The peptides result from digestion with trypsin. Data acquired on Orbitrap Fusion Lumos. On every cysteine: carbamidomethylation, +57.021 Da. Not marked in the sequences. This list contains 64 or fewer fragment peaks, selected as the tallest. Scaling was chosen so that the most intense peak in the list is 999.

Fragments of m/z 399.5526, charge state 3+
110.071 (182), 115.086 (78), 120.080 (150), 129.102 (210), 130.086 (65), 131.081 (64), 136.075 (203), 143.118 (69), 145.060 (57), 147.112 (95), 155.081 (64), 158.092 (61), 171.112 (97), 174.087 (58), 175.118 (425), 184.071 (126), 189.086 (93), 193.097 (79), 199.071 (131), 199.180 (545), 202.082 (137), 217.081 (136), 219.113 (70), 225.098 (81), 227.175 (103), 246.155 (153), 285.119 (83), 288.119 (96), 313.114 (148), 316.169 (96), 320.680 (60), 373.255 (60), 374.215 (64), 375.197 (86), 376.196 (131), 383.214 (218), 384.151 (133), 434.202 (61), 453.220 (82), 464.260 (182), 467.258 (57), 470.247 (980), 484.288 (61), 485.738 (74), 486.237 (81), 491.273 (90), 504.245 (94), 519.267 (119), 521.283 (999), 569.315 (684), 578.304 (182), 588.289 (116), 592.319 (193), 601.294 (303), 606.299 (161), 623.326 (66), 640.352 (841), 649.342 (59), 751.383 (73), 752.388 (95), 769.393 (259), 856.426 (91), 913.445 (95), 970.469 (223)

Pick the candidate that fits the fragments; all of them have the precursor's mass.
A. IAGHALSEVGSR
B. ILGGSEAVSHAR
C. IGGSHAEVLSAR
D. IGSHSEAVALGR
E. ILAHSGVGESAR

Choose B, ILGGSEAVSHAR.

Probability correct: 99%
Explained peaks: 470.247: y(4), 640.352: y(6), 569.315: y(5), 199.180: a(2), 175.118: y(1), 769.393: y(7), 970.469: y(10), 383.214: y(3), 110.071: immonium H, 246.155: y(2), 202.082: int(GGS), 217.081: int(SE), 199.071: int(SE-H2O), 376.196: y(7)-H2O++, 184.071: int(GGS-H2O), 227.175: b(2), 171.112: int(LG), 288.119: int(SEA), 913.445: y(9), 189.086: int(SE-CO), 856.426: y(8), 453.220: y(4)-NH3, 486.237: y(10)++ isotope, 225.098: int(SH), 485.738: y(10)++, 751.383: y(7)-H2O, 143.118: int(LG-CO), 623.326: y(6)-NH3, 158.092: y(1)-NH3, 320.680: y(6)++, 145.060: int(GS)